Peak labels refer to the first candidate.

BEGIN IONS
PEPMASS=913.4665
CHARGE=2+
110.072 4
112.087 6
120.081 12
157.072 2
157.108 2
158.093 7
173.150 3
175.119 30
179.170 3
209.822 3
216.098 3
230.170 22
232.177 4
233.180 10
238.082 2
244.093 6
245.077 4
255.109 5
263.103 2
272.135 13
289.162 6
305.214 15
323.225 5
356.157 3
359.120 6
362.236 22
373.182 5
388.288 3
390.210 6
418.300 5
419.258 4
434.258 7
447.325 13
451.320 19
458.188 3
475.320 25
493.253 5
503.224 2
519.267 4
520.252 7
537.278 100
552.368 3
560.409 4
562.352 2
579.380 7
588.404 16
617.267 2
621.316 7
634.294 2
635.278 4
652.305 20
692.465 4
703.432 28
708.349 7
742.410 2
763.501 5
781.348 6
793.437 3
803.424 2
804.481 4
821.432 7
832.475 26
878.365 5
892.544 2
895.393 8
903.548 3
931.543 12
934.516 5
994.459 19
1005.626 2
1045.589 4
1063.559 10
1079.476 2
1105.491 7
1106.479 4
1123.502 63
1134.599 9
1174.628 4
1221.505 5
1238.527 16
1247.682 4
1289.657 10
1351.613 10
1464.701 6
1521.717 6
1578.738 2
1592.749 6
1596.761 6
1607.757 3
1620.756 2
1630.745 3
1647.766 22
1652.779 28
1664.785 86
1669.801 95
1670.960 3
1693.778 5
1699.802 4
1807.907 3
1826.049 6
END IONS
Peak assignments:
175.12: y1 +R
289.16: y2 +N
390.21: y3 +T
537.28: y4 +F
652.31: y5 +D
781.35: y6 +Q(deam)
895.39: y7 +N
994.46: y8 +V
1123.50: y9 +E
1238.53: y10 +D
1351.61: y11 +I
1464.70: y12 +L
362.24: b1 +(tmtpro)-G
475.32: b2 +L
588.40: b3 +I
703.43: b4 +D
832.48: b5 +E
931.54: b6 +V
1045.59: b7 +N
1174.63: b8 +Q(deam)
1289.66: b9 +D
157.11: y1-H2O
158.09: y1-NH3
272.14: y2-NH3
373.18: y3-NH3
519.27: y4-H2O
520.25: y4-NH3
634.29: y5-H2O
635.28: y5-NH3
878.37: y7-NH3
1105.49: y9-H2O
1106.48: y9-NH3
1221.51: y10-NH3
447.33: a2
560.41: a3
804.48: a5
903.55: a6
216.10: TN internal
244.09: NQ(deam) internal
245.08: DE internal
263.10: DF internal
359.12: NQ(deam)D internal
458.19: DEVN internal
112.09: imm R-NH3
120.08: imm F
305.21: whole tag
Possible peptides: {"(tmtpro)-GLIDEVNQ(deam)DFTNR": 0.99}
PTMs: a TMTpro tag on the N-terminus and deamidation on Q8; Calculated monoisotopic mass: 1824.9178 Da; Precursor error: +0.3 ppm; Matched intensity: 55%; From protein: Fibrinogen alpha chain (FGA, P02671); Protein positions: 72-84; Species: Homo sapiens

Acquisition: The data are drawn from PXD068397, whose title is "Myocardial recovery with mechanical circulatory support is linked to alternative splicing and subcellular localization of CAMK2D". Taxon: Homo sapiens. Cleavage enzyme: trypsin. Instrument used: Q Exactive HF-X. Where isotope peaks gave a fragment's charge, it was converted to its singly charged m/z.